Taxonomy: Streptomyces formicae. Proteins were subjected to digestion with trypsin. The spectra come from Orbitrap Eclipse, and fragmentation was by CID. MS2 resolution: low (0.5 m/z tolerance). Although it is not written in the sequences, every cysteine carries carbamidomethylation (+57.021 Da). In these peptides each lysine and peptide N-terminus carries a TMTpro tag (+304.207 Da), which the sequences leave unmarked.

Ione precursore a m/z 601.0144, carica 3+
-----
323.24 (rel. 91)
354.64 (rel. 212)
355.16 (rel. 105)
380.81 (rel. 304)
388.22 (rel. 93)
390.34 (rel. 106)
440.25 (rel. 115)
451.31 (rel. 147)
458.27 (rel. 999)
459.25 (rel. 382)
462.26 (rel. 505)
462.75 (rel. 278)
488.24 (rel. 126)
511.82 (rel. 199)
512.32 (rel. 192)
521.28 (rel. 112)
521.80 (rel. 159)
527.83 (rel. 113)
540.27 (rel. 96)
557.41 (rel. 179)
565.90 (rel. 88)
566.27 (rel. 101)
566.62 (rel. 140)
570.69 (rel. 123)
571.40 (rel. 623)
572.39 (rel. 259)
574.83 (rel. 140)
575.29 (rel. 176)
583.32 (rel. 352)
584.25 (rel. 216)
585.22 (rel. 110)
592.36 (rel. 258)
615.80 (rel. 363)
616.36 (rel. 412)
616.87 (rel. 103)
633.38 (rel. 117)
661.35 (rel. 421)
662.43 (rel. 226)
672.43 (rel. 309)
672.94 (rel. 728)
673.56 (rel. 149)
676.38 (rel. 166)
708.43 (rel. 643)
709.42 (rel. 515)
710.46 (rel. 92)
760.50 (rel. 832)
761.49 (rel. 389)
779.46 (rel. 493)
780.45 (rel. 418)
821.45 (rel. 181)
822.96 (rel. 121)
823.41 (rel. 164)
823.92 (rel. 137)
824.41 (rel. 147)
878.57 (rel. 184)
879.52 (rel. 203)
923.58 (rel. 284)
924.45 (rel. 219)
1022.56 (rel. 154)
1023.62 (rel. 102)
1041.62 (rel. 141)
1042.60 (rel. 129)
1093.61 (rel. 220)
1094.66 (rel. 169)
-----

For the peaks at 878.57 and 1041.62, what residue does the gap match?
The distance between the peaks is 163.05, which fits the residue mass of tyrosine (Y), 163.06.

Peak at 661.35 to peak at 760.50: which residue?
A residue mass of 99.07, that of valine (V), matches the observed gap of 99.15.

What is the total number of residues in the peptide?
Peptide length = 14 residues.

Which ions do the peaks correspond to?
458.27 (y4); 571.40 (y5 +L); 708.43 (y6 +H); 779.46 (y7 +A); 390.34 (y7^2+); 878.57 (y8 +V); 1041.62 (y9 +Y); 521.28 (y9^2+); 661.35 (b4); 760.50 (b5 +V); 923.58 (b6 +Y); 1022.56 (b7 +V); 511.82 (b7^2+); 1093.61 (b8 +A); 615.80 (b9^2+ +H); 672.43 (b10^2+ +L); 633.38 (a4); 440.25 (y4-18 or y8^2+); 459.25 (y4 M+1); 662.43 (b4 M+1); 761.49 (b5 M+1); 1023.62 (b7 M+1); 1094.66 (b8 M+1)

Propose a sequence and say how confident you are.
GEVAVYVAHLPSVR
Certainty: 0.99

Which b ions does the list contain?
b4, b5, b6, b7, b8, b9 and b10.

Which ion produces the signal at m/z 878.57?
The peak at m/z 878.57 is y8: the last 8 residues (VAHLPSVR), charge 1+.